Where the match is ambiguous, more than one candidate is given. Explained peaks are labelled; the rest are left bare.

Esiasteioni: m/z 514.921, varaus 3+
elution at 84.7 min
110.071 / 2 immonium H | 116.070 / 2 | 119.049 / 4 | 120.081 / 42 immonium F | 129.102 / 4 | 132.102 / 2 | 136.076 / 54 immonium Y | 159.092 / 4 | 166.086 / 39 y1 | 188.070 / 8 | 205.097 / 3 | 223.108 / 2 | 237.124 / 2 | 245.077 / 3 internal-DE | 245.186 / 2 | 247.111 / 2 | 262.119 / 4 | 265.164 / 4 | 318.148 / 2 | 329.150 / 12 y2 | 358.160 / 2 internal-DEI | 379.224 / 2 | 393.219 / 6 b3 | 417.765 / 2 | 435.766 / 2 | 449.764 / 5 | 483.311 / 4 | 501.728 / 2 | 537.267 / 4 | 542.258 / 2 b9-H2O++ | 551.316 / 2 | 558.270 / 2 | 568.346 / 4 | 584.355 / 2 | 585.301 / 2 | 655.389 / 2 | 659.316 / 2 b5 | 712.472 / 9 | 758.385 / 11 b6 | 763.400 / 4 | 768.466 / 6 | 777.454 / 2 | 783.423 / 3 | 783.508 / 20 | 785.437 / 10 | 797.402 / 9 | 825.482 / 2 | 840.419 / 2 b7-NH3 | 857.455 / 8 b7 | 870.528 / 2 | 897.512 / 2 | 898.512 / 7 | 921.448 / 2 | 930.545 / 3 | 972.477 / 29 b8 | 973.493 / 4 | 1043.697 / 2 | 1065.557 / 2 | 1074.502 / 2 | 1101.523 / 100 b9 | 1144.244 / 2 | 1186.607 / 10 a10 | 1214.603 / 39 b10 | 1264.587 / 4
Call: KTYHEVVDEIYF (prob. 0.99)
Modified residues: none
Species: Homo sapiens
Order taken from the database: K1-Y3, H4-E5

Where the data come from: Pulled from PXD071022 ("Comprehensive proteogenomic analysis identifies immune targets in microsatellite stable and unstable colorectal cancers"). This one is from Homo sapiens. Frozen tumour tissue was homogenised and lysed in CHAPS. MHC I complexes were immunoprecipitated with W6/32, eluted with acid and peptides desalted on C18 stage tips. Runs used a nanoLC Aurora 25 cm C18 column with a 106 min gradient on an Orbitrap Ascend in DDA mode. Recorded for this sample: material: primary tumor tissue (colon); clinical group: colorectal adenocarcinoma; extract: HLA class I peptides (W6/32 immunoprecipitation). Keep in mind that nobody digested this sample with a protease before measuring it. Instrument: Orbitrap Ascend.